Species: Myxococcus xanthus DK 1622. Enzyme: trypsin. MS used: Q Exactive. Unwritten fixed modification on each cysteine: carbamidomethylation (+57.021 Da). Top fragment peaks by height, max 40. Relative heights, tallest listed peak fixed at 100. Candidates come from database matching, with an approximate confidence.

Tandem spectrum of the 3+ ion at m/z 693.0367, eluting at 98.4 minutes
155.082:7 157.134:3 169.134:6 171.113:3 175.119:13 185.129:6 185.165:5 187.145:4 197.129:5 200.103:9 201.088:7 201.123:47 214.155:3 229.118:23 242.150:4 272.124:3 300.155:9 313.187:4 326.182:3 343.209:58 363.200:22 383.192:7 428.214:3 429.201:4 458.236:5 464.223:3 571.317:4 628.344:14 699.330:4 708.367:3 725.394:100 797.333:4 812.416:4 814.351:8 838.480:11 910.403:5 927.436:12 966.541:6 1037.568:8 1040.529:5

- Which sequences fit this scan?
  DIAEANAELLAQLPGIDPAR
Conf.: 0.99
Competing matches: none close

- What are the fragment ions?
  155.08 → int(PG)
157.13 → int(IA-28)
171.11 → int(GI)
175.12 → y1
185.13 → int(IA)
200.10 → int(AQ)
201.09 → int(AE)
201.12 → a2
214.16 → int(QL-28)
229.12 → b2
242.15 → int(QL)
272.12 → int(AEA)
300.16 → b3
313.19 → int(LAQ)
326.18 → y3-17
343.21 → y3
363.20 → y7^2
383.19 → int(PGID)
428.21 → int(NAEL)
429.20 → b4
458.24 → y4
571.32 → y5
628.34 → y6
708.37 → y7-17
725.39 → y7
797.33 → b8-17
814.35 → b8
838.48 → y8
910.40 → b9-17
927.44 → b9
966.54 → y9
1037.57 → y10
1040.53 → b10